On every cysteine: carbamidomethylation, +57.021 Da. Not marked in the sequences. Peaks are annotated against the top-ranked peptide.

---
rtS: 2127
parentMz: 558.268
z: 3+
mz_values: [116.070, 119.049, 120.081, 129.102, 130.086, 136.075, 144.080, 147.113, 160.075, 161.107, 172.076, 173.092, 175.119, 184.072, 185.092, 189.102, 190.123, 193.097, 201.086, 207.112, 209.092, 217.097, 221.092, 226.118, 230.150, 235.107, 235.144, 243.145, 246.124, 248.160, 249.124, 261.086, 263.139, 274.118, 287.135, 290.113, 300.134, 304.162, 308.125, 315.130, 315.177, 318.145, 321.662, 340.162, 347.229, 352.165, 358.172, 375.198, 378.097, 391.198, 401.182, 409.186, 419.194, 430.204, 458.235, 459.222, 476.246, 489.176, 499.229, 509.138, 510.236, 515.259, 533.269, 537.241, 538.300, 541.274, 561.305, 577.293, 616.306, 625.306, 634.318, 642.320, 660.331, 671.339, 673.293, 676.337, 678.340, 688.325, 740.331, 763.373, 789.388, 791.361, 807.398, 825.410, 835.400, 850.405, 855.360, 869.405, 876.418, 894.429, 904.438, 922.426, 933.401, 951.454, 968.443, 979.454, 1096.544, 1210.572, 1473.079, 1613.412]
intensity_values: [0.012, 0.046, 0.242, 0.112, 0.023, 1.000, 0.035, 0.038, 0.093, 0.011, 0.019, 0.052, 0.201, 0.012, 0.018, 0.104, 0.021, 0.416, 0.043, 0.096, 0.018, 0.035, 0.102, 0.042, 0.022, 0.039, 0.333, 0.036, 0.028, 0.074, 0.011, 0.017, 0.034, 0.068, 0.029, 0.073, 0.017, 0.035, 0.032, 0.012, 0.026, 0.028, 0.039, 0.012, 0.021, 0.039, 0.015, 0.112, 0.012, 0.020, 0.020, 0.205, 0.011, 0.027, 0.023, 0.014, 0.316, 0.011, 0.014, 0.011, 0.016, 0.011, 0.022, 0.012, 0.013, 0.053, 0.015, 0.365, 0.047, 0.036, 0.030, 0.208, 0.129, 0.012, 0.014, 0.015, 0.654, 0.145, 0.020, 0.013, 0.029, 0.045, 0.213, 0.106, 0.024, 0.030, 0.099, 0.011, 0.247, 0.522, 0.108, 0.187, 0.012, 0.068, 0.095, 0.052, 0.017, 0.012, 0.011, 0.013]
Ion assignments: 147.113 (y1 +K) | 248.160 (y2 +T) | 347.229 (y3 +V) | 625.306 (y5 +MM[+15.9949]) | 740.331 (y6 +D) | 855.360 (y7 +D) | 968.443 (y8 +L) | 1096.544 (y9 +K) | 1210.572 (y10 +N) | 263.139 (b2 +YV) | 129.102 (y1-H2O) | 130.086 (y1-NH3) | 230.150 (y2-H2O) | 116.070 (y2-NH3(2+)) | 561.305 (y5-CH4SO) | 676.337 (y6-CH4SO) | 791.361 (y7-CH4SO) | 904.438 (y8-CH4SO) | 688.325 (b6-NH3) | 458.235 (b8-H2O(2+)) | 235.144 (a2) | 315.130 (internal-AEN) | 509.138 (internal-DDMM[+15.9949]) | 136.075 (imm(Y))
Candidate sequences:
#1 YVAENKLDDMM[+15.9949]VTK: 0.50
#2 YVAENKLDDM[+15.9949]MVTK: 0.50
Protein: Sm 20.8 (Sm 20.8, P91804) | Protein positions: 27-40 | Precursor neutral mass: 1671.782 Da

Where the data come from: Sample origin: Schistosoma mansoni. Recorded for this sample: material: esophageal fragment of adult worm; time: adult, 45 days after mouse infection. Digestion of the proteins employed trypsin. Source instrument: Q Exactive HF.